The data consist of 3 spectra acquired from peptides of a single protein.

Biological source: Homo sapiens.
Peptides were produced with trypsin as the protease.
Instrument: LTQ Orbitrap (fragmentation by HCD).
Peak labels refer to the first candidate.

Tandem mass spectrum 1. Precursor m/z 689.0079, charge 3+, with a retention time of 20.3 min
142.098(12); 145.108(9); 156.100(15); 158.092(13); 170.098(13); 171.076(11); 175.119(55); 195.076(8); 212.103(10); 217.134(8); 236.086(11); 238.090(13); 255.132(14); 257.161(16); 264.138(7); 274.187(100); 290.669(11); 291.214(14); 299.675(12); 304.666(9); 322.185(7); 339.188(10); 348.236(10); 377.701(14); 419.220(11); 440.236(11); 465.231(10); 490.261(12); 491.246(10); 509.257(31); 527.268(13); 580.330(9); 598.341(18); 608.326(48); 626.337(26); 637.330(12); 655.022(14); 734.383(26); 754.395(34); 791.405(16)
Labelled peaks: 175.119 [y1 +R]; 274.187 [y2 +V]; 490.261 [y4 +TD]; 637.330 [y5 +F]; 734.383 [y6 +P]; 791.405 [y7 +G]; 339.188 [b1 +(+144.10)-H(+57.02)]; 170.098 [b1^2]; 440.236 [b2 +T]; 527.268 [b3 +S]; 264.138 [b3^2]; 626.337 [b4 +V]; 754.395 [b5 +Q]; 377.701 [b5^2]; 158.092 [y1-NH3]; 257.161 [y2-NH3]; 509.257 [b3-H2O]; 255.132 [b3-H2O^2]; 608.326 [b4-H2O]; 304.666 [b4-H2O^2]; 419.220 [b6-H2O^2]; 598.341 [a4]; 145.108 [tag ion]
Putative peptide: (+144.10)-H(+57.02)TSVQTTSSGSGPFTDVR
Probability correct: 90%

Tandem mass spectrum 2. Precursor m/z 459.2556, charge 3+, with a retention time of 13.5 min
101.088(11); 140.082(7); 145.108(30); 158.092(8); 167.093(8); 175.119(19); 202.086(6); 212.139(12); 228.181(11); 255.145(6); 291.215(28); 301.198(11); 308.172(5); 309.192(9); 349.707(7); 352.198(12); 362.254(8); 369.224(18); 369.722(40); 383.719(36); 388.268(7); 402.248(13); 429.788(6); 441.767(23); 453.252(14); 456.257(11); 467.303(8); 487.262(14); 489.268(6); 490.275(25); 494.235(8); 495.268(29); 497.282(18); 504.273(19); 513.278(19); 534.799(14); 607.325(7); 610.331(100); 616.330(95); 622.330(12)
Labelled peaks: 175.119 [y1 +R]; 369.224 [y3 +PP]; 456.257 [y4 +S]; 513.278 [y5 +G]; 610.331 [y6 +P]; 441.767 [y7^2 +K(+144.10)]; 534.799 [y8^2 +E(+57.02)]; 308.172 [b1 +(+144.10)-Y]; 494.235 [b2 +E(+57.02)]; 383.719 [b3^2 +K(+144.10)]; 504.273 [b6^2 +PGS]; 158.092 [y1-NH3]; 255.145 [y2-NH3]; 352.198 [y3-NH3]; 495.268 [y5-H2O]; 453.252 [precursor-H2O^3]; 145.108 [tag ion]
Putative peptide: (+144.10)-YE(+57.02)K(+144.10)PGSPPR
Probability correct: 90%

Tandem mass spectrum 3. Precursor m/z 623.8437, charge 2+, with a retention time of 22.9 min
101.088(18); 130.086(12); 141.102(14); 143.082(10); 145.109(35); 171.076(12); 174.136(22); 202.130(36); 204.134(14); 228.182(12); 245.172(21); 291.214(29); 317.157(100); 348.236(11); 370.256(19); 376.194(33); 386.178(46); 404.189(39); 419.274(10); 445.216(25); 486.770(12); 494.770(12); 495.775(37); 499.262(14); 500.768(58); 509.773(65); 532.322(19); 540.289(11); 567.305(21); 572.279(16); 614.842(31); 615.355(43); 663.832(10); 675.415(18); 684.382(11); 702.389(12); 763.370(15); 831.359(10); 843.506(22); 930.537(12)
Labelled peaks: 675.415 [y5]; 843.506 [y7 +PA]; 930.537 [y8 +S]; 202.130 [b1 +(+144.10)-G]; 317.157 [b2 +D]; 404.189 [b3 +S]; 572.279 [b5 +PA]; 509.773 [b8^2 +SSK(+144.10)]; 386.178 [b3-H2O]; 500.768 [b8-H2O^2]; 174.136 [a1]; 376.194 [a3]; 614.842 [precursor-H2O^2]; 370.256 [internal K(+144.10)P]; 615.355 [internal PASSK(+144.10)]; 145.109 [tag ion]
Putative peptide: (+144.10)-GDSPASSK(+144.10)PI
Probability correct: 95%

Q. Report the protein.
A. Fibronectin (FN1, P02751).